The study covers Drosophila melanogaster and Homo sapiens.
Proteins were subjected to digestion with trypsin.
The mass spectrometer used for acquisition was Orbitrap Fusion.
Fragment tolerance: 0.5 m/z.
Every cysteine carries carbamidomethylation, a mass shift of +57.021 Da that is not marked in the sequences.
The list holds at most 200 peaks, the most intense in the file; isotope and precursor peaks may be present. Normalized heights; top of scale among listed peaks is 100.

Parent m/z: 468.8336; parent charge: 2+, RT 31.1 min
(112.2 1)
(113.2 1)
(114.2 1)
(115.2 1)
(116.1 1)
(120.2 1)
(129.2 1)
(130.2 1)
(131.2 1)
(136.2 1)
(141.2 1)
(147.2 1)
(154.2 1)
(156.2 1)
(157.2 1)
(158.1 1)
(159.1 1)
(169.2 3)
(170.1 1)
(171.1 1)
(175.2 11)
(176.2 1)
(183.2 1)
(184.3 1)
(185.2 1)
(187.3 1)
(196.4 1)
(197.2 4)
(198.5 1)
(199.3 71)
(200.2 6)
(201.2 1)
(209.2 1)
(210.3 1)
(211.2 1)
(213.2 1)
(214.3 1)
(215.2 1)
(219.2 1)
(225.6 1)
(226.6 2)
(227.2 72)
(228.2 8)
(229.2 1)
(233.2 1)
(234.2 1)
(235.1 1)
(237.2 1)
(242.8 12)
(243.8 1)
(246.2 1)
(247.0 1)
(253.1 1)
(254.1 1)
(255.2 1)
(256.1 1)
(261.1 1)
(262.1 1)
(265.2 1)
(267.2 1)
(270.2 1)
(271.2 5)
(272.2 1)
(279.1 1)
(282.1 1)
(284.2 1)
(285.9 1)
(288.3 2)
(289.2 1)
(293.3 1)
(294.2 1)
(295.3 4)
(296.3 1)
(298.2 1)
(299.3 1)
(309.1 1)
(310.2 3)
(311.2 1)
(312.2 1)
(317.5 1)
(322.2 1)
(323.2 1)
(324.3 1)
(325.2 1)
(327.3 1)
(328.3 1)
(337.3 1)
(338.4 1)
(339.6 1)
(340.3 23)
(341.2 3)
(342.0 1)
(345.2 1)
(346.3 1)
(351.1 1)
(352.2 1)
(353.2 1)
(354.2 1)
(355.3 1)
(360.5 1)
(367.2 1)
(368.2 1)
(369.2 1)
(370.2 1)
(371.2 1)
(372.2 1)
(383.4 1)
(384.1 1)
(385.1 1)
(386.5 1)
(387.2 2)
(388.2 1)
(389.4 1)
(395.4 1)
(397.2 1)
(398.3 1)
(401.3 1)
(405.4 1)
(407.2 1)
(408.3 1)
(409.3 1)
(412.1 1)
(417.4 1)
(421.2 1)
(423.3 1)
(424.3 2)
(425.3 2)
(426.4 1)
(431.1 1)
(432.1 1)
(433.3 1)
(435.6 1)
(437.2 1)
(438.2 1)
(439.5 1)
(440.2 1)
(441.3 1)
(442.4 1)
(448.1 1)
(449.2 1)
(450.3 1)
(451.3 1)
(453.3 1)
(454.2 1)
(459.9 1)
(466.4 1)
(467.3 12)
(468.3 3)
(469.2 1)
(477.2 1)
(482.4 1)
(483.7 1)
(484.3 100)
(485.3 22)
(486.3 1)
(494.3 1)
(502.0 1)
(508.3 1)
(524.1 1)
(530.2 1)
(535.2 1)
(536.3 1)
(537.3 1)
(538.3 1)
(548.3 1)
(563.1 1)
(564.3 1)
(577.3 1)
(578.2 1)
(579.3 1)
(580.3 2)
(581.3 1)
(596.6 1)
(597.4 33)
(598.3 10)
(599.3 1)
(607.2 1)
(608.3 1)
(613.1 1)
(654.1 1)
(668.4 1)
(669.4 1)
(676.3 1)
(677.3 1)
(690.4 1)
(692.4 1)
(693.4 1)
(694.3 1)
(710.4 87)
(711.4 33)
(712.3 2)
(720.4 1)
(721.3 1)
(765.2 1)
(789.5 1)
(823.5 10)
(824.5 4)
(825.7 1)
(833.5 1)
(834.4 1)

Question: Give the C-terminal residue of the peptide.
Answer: Arginine (R).

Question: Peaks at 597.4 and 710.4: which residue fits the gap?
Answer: The separation is 113.0, consistent with leucine or isoleucine (L/I) at residue mass 113.1.

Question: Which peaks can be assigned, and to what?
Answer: 175.2 [y1 +R]; 484.3 [y4 +PVL]; 242.8 [y4(2+)]; 597.4 [y5 +I]; 710.4 [y6 +L]; 823.5 [y7 +L]; 227.2 [b2 +LL]; 340.3 [b3 +L]; 271.2 [y2-NH3]; 199.3 [a2]; 425.3 [a4]; 485.3 [y4 iso1]; 598.3 [y5 iso1]; 711.4 [y6 iso1]; 824.5 [y7 iso1]

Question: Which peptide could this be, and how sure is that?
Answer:
  LLLIPVLR (0.99)

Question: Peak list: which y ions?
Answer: y1, y4, y5, y6 and y7.

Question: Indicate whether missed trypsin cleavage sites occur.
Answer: None were missed.